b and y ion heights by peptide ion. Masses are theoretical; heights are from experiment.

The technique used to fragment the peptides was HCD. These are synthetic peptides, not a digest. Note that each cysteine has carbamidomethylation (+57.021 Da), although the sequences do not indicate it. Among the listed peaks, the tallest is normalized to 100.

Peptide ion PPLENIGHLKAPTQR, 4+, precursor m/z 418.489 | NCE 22
251.143 14 y4++
317.523 7 y8+++
404.225 7 y3+
407.251 7 y7++
475.780 21 y8++
501.278 7 y4+
504.291 29 y9++
525.298 100 y14+++
551.282 21 b5+
585.835 7 b11++
682.376 7 y12++

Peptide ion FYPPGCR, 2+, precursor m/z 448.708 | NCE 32
175.119 4 y1+
245.116 23 y4++
293.642 100 y5++
311.139 5 b2+
392.171 7 y3+
489.224 87 y4+
586.277 95 y5+
749.340 1 y6+

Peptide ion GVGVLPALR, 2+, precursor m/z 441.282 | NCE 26
157.097 20 b2+
175.119 3 y1+
214.119 16 b3+
228.650 5 y4++
285.192 26 y5++
313.187 12 b4+
359.240 1 y3+
426.271 4 b5+
456.293 76 y4+
569.377 69 y5+
668.445 7 y6+
725.467 100 y7+

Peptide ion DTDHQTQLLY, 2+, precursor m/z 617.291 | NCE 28
182.081 32 y1+
217.082 1 b2+
295.165 22 y2+
408.249 1 y3+
413.670 18 b7++
469.168 3 b4+
470.212 23 b8++
526.754 5 b9++
597.226 7 b5+
698.274 7 b6+
826.333 58 b7+
939.417 100 b8+
1052.501 20 b9+

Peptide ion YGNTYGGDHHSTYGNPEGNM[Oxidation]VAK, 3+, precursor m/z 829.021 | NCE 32
147.113 19 y1+
218.150 22 y2+
221.092 47 b2+
317.218 12 y3+
335.135 45 b3+
431.210 41 y8++
436.183 22 b4+
551.720 9 b10++
595.237 14 b11++
635.318 30 y6+
713.289 10 b7+
727.292 9 b13++
764.361 11 y7+
812.824 15 b15++
861.413 100 y8+
915.397 10 y17++
943.908 39 y18++
975.456 14 y9+
1025.440 28 y19++
1032.478 19 y10+
1075.964 11 y20++
1161.496 9 y22++
1189.466 12 b11+
1195.541 12 y11+
1296.589 14 y12+
1383.621 23 y13+
1624.641 15 b15+

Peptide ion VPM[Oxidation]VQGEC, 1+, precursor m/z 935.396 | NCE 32
179.048 28 y1+
197.128 21 b2+
308.091 7 y2+
344.164 100 b3+
365.113 16 y3+
443.232 60 b4+
493.171 41 y4+
571.291 50 b5+
592.240 23 y5+
628.312 11 b6+
757.355 23 b7+
836.328 49 y7+

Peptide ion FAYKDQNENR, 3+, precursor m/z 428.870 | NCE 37
175.119 13 y1+
219.113 8 b2+
289.162 27 y2+
418.204 11 y3+
452.218 28 y7++
532.247 18 y4+
533.749 5 y8++
569.268 3 y9++
660.306 45 y5+
775.333 100 y6+
903.428 28 y7+
1066.491 2 y8+